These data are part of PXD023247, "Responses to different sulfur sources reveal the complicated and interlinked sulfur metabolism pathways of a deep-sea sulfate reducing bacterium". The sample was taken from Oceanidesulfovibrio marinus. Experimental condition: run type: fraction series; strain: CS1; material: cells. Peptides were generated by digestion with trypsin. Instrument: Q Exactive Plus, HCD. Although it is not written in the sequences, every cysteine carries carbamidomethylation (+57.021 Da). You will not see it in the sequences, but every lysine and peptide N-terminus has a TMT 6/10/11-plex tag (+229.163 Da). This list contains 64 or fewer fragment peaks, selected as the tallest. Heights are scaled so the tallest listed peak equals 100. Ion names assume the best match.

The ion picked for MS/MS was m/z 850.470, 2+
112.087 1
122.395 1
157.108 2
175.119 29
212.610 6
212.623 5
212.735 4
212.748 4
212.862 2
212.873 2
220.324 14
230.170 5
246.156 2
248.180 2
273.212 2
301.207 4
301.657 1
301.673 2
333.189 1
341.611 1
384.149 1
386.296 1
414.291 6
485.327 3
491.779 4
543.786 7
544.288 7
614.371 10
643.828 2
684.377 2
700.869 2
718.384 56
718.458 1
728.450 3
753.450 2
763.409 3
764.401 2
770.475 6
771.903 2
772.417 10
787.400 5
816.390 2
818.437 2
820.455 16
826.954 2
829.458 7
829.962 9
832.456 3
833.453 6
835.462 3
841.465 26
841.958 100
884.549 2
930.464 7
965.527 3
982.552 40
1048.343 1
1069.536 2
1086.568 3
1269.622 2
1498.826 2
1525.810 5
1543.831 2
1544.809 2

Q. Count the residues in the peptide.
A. Its length is 14 residues.

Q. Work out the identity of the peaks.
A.
y(1) 175.12
y(2) 246.16
y(3) 333.19
y(7) 718.38
y(9) 930.46
y(10) 1086.57
y(10)^2 543.79
y(12)^2 643.83
b(1) 301.21
b(2) 414.29
b(3) 485.33
b(4) 614.37
b(5) 770.48
b(7) 982.55
b(7)^2 491.78
b(11)^2 684.38
b(13) 1525.81
b(13)^2 763.41
y(1)-18 157.11
y(8)-17 816.39
y(10)-17 1069.54
y(12)-17 1269.62
b(5)-17 753.45
b(7)-17 965.53
a(1) 273.21
a(2) 386.30
precursor-18^2 841.47
precursor-17^2 841.96
Imm-R-17 112.09
tag ion 230.17
y(10)^2 iso1 544.29

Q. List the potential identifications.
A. AIAERPDSQGLSAR (firm, 99%)

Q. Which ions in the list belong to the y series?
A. y1, y2, y3, y7, y9, y10 and y12.